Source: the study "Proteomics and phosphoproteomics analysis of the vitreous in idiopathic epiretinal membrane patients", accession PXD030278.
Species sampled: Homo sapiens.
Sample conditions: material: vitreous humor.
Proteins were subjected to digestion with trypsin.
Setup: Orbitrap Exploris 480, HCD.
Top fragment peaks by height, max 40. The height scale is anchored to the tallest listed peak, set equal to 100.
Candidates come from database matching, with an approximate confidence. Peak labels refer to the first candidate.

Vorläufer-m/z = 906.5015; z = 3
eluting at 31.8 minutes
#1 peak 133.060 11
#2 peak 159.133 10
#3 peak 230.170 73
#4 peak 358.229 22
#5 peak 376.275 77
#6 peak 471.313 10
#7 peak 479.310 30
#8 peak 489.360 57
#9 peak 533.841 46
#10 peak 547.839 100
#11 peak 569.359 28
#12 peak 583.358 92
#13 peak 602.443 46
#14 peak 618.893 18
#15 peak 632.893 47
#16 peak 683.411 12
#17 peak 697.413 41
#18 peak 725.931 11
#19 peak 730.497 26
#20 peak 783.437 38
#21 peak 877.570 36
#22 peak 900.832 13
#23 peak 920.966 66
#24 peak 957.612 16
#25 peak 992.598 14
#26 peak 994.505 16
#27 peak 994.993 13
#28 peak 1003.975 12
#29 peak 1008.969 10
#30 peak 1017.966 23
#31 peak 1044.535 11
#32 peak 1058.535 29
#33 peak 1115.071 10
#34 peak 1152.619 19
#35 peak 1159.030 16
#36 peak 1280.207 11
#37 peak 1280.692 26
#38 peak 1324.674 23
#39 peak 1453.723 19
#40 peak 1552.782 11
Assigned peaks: tag ion 230.170 | b1 358.229 | y1 376.275 | b2 471.313 | b4(2+) 479.310 | y2 489.360 | b5(2+) 547.839 | b6(2+) 583.358 | y3 602.443 | b7(2+) 632.893 | b8(2+) 697.413 | b9(2+) 725.931 | y4 730.497 | b10(2+) 783.437 | y5 877.570 | prec-17(3+) 900.832 | b12(2+) 920.966 | b4 957.612 | y6 992.598 | b13(2+) 994.505 | b14(2+) 1058.535 | b15(2+) 1115.071 | y7 1152.619 | y9 1324.674 | y10 1453.723 | y11 1552.782
Proposed sequence: [+229.1629]-QLK[+229.1629]EHAVEGDC[+57.0215]DFQLLK[+229.1629], 99%
Calculated mass: 2716.4827 Da | Error: -0.0 ppm